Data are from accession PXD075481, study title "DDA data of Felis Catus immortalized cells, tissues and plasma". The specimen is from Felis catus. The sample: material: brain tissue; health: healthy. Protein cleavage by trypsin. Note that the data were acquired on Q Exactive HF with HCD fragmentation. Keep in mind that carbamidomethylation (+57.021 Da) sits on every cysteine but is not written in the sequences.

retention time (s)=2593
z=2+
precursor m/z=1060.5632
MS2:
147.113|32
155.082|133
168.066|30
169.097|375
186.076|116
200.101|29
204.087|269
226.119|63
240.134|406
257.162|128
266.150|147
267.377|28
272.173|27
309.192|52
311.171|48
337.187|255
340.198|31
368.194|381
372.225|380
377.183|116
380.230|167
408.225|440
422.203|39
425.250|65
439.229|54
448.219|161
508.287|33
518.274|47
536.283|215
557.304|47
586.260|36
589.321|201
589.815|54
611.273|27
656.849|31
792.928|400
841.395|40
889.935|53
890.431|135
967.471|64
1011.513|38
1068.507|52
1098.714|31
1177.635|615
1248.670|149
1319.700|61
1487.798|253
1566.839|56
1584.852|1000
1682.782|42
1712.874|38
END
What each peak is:
169.097  b2
226.119  int QP
240.134  int APA
266.150  b3
272.173  y2
309.192  a4
311.171  int APAA
337.187  b4
368.194  int PAAQ
380.230  a5
408.225  b5
508.287  a6
518.274  b6-H2O
536.283  b6
589.321  y13++
792.928  y18++
1177.635  y13
1248.670  y14
1319.700  y15
1487.798  y17
1566.839  y18-H2O
1584.852  y18
Peptide: PAPAAQPPAAAPPSAVGSPAAAPR (90%)
Mass error: -2.6 ppm | Matched intensity: 70% | Bond coverage: 10 of 23 | Source protein: CHCH domain-containing protein (CHCHD2, A0ABI7XXQ6) | Organism: Felis catus | Measured neutral mass: 2119.112 Da | Order taken from the database: P1-A2, P8-A9, P12-A22, P23-R24